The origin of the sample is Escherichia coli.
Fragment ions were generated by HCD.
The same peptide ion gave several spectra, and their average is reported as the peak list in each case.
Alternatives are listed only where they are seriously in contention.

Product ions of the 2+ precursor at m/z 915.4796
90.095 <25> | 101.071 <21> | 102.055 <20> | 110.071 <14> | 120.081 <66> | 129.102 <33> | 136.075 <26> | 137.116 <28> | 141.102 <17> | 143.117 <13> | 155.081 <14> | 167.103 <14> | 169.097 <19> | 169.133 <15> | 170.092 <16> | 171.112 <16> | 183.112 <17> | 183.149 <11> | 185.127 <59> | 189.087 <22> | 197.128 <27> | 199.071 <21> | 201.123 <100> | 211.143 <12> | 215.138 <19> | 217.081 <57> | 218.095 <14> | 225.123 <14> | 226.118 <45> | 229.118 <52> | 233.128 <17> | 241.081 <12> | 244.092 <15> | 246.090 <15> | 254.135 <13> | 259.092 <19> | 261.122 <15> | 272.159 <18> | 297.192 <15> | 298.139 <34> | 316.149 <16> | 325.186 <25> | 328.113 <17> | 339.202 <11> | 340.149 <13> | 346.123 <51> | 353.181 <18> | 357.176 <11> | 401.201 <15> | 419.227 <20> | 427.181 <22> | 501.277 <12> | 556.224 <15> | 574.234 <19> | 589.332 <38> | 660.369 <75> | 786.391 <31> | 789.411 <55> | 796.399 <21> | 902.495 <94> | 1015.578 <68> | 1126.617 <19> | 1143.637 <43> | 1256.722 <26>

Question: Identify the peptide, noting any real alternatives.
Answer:
1. DLSEELQILEAGLFSR[Label:13C(6)15N(4)], 0.99

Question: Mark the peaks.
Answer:
- imm Q, 101.071
- imm E, 102.055
- imm F, 120.081
- int GL-CO, 143.117
- int GL, 171.112
- y(1), 185.127
- int SE-CO, 189.087
- int SE-H2O, 199.071
- a(2), 201.123
- int SE, 217.081
- b(2), 229.118
- int EE-H2O, 241.081
- int EE, 259.092
- y(2), 272.159
- b(3)-H2O, 298.139
- b(3), 316.149
- int SEE-H2O, 328.113
- int SEE, 346.123
- y(3), 419.227
- b(4)-H2O, 427.181
- b(5)-H2O, 556.224
- b(5), 574.234
- y(5), 589.332
- y(6), 660.369
- y(7), 789.411
- y(8), 902.495
- y(9), 1015.578
- y(10)-NH3, 1126.617
- y(10), 1143.637
- y(11), 1256.722

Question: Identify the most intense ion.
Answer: m/z 201.123 is due to a(2), that is, the first 2 residues (DL), charge 1+, minus CO.